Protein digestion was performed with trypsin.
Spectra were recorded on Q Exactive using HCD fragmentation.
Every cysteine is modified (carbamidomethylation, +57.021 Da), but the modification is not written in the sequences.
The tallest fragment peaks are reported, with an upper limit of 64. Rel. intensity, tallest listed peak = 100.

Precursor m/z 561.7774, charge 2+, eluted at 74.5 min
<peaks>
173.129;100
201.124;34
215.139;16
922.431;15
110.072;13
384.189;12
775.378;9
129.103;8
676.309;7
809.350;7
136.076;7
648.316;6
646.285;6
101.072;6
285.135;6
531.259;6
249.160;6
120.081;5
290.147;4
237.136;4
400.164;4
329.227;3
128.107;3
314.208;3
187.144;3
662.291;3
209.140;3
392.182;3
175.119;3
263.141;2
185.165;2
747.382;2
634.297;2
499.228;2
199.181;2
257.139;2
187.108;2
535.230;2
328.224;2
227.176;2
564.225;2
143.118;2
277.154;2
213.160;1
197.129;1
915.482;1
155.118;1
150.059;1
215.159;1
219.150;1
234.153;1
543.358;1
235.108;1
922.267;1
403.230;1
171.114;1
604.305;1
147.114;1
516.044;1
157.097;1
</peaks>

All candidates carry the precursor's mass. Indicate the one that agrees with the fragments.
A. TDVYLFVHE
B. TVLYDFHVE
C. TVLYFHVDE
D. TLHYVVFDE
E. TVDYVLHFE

B = TVLYDFHVE. Tally of matched b and y ions: 2 for A, 7 for B, 5 for C, 1 for D and 2 for E.

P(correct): 0.99
Fragment ions: {"384.189": "y3", "531.259": "y4", "646.285": "y5", "809.350": "y6", "922.431": "y7", "201.124": "b2", "314.208": "b3", "173.129": "a2", "185.165": "internal-VL-CO", "209.140": "internal-HV-CO", "213.160": "internal-VL", "237.136": "internal-HV", "249.160": "internal-LY-CO", "257.139": "internal-FH-CO", "277.154": "internal-LY", "285.135": "internal-FH", "392.182": "internal-LYD", "400.164": "internal-DFH", "499.228": "internal-DFHV", "110.072": "imm(H)", "120.081": "imm(F)", "136.076": "imm(Y)"}